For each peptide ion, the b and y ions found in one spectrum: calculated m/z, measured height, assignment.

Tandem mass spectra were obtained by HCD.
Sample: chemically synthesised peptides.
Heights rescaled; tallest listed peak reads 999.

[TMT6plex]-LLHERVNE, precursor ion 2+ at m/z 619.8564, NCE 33
262.103, int 150 (y2)
343.254, int 949 (b1)
361.172, int 40 (y3)
361.724, int 100 (b4++)
392.191, int 40 (y6++)
439.774, int 739 (b5++)
456.338, int 599 (b2)
489.308, int 200 (b6++)
517.273, int 559 (y4)
546.330, int 999 (b7++)
593.397, int 310 (b3)
646.315, int 180 (y5)
722.440, int 430 (b4)
783.374, int 599 (y6)
896.458, int 789 (y7)

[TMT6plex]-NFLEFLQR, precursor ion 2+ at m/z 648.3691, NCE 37
175.119, int 639 (y1)
303.178, int 90 (y2)
344.213, int 350 (b1)
416.262, int 60 (y3)
491.282, int 350 (b2)
563.330, int 360 (y4)
604.366, int 280 (b3)
692.373, int 120 (y5)
733.408, int 999 (b4)
805.457, int 150 (y6)
880.477, int 699 (b5)
952.525, int 210 (y7)
993.561, int 230 (b6)

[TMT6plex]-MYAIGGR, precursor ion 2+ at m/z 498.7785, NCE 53
175.119, int 629 (y1)
232.140, int 90 (y2)
289.162, int 170 (y3)
361.211, int 999 (b1)
402.246, int 90 (y4)
473.283, int 70 (y5)
524.274, int 669 (b2)
595.311, int 220 (b3)
636.346, int 40 (y6)

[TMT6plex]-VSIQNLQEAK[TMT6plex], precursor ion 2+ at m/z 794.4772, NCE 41
329.239, int 629 (b1)
376.276, int 410 (y1)
416.271, int 999 (b2)
447.313, int 450 (y2)
529.355, int 290 (b3)
576.355, int 250 (y3)
657.413, int 370 (b4)
704.414, int 180 (y4)
771.456, int 430 (b5)
817.498, int 120 (y5)
884.540, int 150 (b6)
931.541, int 80 (y6)
1012.599, int 90 (b7)
1059.600, int 50 (y7)
1141.641, int 60 (b8)
1172.684, int 20 (y8)
1212.679, int 20 (b9)
1259.716, int 40 (y9)

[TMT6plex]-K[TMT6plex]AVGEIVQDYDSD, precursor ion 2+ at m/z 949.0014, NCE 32
134.045, int 10 (y1)
221.077, int 80 (y2)
336.104, int 30 (y3)
499.167, int 20 (y4)
528.845, int 629 (b6++)
578.379, int 480 (b7++)
587.428, int 110 (b1)
614.194, int 10 (y5)
642.408, int 280 (b8++)
658.465, int 80 (b2)
699.922, int 999 (b9++)
742.253, int 30 (y6)
757.534, int 80 (b3)
781.453, int 70 (b10++)
814.555, int 30 (b4)
838.967, int 320 (b11++)
882.483, int 50 (b12++)
943.598, int 180 (b5)
1056.682, int 160 (b6)
1155.750, int 140 (b7)
1283.809, int 40 (b8)
1398.836, int 40 (b9)

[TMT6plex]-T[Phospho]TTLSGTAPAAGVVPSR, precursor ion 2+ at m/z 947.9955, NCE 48
175.119, int 999 (y1)
262.151, int 90 (y2)
359.204, int 959 (y3)
411.184, int 130 (b1)
458.272, int 240 (y4)
557.341, int 80 (y5)
614.362, int 140 (y6)
685.399, int 100 (y7)
726.364, int 50 (b4)
756.436, int 40 (y8)
853.489, int 250 (y9)
924.526, int 120 (y10)
1025.574, int 40 (y11)
1082.595, int 80 (y12)
1169.627, int 80 (y13)
1282.711, int 50 (y14)
1383.759, int 20 (y15)

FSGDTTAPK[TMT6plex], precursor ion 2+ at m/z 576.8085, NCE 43
235.108, int 70 (b2)
376.276, int 240 (y1)
407.156, int 30 (b4)
473.328, int 999 (y2)
544.366, int 150 (y3)
645.413, int 90 (y4)
746.461, int 40 (y5)
918.509, int 10 (y7)

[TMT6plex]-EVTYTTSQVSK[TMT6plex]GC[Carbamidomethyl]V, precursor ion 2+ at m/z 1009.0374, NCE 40
278.117, int 10 (y2)
359.213, int 999 (b1)
458.281, int 460 (b2)
559.329, int 410 (b3)
692.396, int 150 (y4)
722.392, int 170 (b4)
779.428, int 350 (y5)
823.440, int 140 (b5)
841.972, int 10 (b11++)
870.483, int 10 (b12++)
878.497, int 110 (y6)
924.488, int 60 (b6)
950.498, int 10 (b13++)
1006.555, int 40 (y7)
1011.520, int 70 (b7)
1093.587, int 70 (y8)
1139.578, int 70 (b8)
1194.635, int 50 (y9)
1238.647, int 40 (b9)
1295.683, int 40 (y10)
1325.679, int 10 (b10)
1458.746, int 20 (y11)
1559.794, int 20 (y12)

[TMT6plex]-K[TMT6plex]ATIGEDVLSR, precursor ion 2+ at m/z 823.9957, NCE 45
175.119, int 519 (y1)
262.151, int 160 (y2)
375.235, int 110 (y3)
465.313, int 70 (b5++)
474.303, int 959 (y4)
529.834, int 110 (b6++)
587.348, int 999 (b7++)
587.428, int 190 (b1)
589.330, int 160 (y5)
636.882, int 60 (b8++)
658.465, int 100 (b2)
759.513, int 100 (b3)
775.394, int 40 (y7)
872.597, int 50 (b4)
888.479, int 50 (y8)
929.618, int 30 (b5)
989.526, int 40 (y9)
1058.661, int 20 (b6)
1060.563, int 50 (y10)
1173.688, int 170 (b7)
1472.872, int 30 (b10)

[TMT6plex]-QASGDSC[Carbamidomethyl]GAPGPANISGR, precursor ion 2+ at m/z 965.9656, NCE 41
175.119, int 270 (y1)
232.140, int 110 (y2)
319.172, int 180 (y3)
358.229, int 999 (b1)
429.266, int 400 (b2)
432.257, int 140 (y4)
434.735, int 10 (y9++)
516.298, int 210 (b3)
546.299, int 100 (y5)
573.319, int 90 (b4)
617.337, int 40 (y6)
688.346, int 599 (b5)
714.389, int 150 (y7)
771.411, int 100 (y8)
775.378, int 120 (b6)
868.464, int 579 (y9)
935.409, int 160 (b7)
939.501, int 100 (y10)
992.430, int 380 (b8)
996.522, int 180 (y11)
1063.468, int 380 (b9)
1156.553, int 80 (y12)
1160.520, int 10 (b10)
1217.542, int 70 (b11)
1243.585, int 519 (y13)
1358.612, int 30 (y14)
1415.633, int 50 (y15)
1502.665, int 80 (y16)
1573.702, int 90 (y17)
1756.812, int 20 (b17)

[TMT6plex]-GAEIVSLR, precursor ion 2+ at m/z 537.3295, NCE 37
175.119, int 859 (y1)
287.192, int 90 (b1)
288.203, int 100 (y2)
375.235, int 60 (y3)
474.303, int 80 (y4)
487.271, int 779 (b3)
587.388, int 270 (y5)
600.355, int 999 (b4)
699.424, int 529 (b5)
716.430, int 80 (y6)
786.456, int 569 (b6)
787.467, int 410 (y7)